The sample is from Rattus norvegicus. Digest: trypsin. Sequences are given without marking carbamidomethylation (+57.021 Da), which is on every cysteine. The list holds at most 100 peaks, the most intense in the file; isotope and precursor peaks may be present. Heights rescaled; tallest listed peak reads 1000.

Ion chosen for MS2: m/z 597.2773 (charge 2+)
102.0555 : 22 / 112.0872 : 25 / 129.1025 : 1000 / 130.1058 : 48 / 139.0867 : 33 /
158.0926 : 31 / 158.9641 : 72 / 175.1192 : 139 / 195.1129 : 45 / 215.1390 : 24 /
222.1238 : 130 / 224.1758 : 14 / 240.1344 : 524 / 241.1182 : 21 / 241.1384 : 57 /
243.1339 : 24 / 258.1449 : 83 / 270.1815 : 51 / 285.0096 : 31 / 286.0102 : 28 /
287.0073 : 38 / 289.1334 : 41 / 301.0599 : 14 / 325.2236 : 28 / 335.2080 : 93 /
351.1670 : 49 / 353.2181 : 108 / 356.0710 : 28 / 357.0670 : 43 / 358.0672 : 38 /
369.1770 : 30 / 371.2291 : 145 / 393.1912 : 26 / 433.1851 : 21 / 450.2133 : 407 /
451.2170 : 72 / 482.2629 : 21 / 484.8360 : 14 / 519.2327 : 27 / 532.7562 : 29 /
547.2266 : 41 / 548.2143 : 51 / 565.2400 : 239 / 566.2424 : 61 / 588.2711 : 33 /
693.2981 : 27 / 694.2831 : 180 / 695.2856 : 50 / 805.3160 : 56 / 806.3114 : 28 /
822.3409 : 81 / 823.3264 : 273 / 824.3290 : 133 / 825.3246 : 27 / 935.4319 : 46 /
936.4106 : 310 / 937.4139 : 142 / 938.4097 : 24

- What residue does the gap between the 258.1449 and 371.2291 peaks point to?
  The match is leucine or isoleucine (L/I): gap 113.0842, residue mass 113.0841.

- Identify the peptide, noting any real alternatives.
  1. EKIEEN[Deamidated]GSMR (confidence 99%)

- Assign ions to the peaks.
  240.1344 [b2-H2O], 450.2133 [y4], 936.4106 [y8], 823.3264 [y7], 565.2400 [y5], 694.2831 [y6], 371.2291 [b3], 937.4139 [y8 M+1], 175.1192 [y1], 824.3290 [y7 M+1], 353.2181 [b3-H2O], 258.1449 [b2], 451.2170 [y4 M+1], 566.2424 [y5 M+1], 241.1384 [b2-H2O M+1], 805.3160 [y7-H2O], 548.2143 [y5-NH3], 695.2856 [y6 M+1], 547.2266 [y5-H2O], 289.1334 [y2-NH3], 588.2711 [p-H2O^2], 158.0926 [y1-NH3], 532.7562 [y9^2], 393.1912 [y3], 112.0872 [imm(R-NH3)], 243.1339 [internal-IE], 938.4097 [y8 M+2], 215.1390 [internal-IE-CO], 102.0555 [a1], 433.1851 [y4-NH3], 241.1182 [b2-NH3], 482.2629 [b4-H2O]